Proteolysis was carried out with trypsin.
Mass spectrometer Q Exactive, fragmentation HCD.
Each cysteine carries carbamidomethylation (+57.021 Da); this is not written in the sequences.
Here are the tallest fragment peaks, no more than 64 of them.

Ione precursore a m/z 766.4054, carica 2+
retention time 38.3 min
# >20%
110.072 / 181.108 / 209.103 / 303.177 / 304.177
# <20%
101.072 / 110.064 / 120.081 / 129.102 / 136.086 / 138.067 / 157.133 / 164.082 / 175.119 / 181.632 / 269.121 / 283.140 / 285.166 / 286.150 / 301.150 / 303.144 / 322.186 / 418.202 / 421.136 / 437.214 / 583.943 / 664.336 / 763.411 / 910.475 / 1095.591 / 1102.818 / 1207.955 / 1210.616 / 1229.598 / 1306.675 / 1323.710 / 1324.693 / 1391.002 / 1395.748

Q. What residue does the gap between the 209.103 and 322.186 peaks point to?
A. The separation is 113.083, consistent with leucine or isoleucine (L/I) at residue mass 113.084.

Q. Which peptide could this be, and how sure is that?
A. HAIDGKFVFVDQR
Posterior probability: 0.99
Other candidates: none close

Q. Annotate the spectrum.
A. 101.072 is imm(Q); 110.072 is imm(H); 120.081 is imm(F); 175.119 is y1; 181.108 is a2; 209.103 is b2; 285.166 is y2-H2O; 286.150 is y2-NH3; 301.150 is int DGK; 303.177 is y2; 304.177 is b3-H2O; 322.186 is b3; 418.202 is y3; 437.214 is b4; 664.336 is y5; 763.411 is y6; 910.475 is y7; 1095.591 is y9; 1210.616 is y10; 1306.675 is y11-NH3; 1323.710 is y11

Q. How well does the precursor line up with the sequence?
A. The theoretical value, m/z 766.4044, yields a relative error of +1.3 ppm.